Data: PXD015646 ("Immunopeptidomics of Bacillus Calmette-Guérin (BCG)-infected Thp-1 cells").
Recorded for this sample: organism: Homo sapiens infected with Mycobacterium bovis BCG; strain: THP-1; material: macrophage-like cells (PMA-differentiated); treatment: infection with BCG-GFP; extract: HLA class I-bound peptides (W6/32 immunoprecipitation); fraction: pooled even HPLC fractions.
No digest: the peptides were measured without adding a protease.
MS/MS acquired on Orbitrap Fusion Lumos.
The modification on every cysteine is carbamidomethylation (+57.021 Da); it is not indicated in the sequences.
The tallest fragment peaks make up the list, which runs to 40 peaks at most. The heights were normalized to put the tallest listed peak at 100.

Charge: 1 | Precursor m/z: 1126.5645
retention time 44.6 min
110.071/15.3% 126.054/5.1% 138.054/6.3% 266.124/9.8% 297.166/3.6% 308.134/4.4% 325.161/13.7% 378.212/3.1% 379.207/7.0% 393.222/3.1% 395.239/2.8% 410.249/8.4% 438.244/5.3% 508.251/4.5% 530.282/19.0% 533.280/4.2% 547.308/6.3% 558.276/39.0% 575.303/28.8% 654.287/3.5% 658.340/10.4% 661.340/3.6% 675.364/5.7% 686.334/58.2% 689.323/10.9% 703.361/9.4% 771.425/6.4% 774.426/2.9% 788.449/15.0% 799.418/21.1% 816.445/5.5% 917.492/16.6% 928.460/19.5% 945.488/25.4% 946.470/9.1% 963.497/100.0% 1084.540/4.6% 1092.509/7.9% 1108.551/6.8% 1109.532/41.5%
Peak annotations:
- b6-NH3, 686.334
- prec-NH3, 1109.532
- b5-NH3, 558.276
- b5, 575.303
- b8, 945.488
- b7-NH3, 799.418
- b8-NH3, 928.460
- a8, 917.492
- immonium H, 110.071
- a7, 788.449
- b3, 325.161
- y5, 689.323
- internal HQ, 266.124
- b6, 703.361
- a4, 410.249
- internal IHQ, 379.207
- prec-H2O, 1108.551
- a5, 547.308
- a6, 675.364
- b7, 816.445
- b4, 438.244
- internal HQIE, 508.251
- a3, 297.166
Call: (pyro)-QGRIHQIEY
Probability: 0.99
Calculated mass: 1125.5567 Da | Precursor mass error: +0.5 ppm | Cleavages seen: 6 of 8 | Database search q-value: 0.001 | Source protein: Proteasome subunit alpha type-1 (PSMA1, P25786) | Protein positions: 16-24 | Order not shown by the fragments: Q1-R3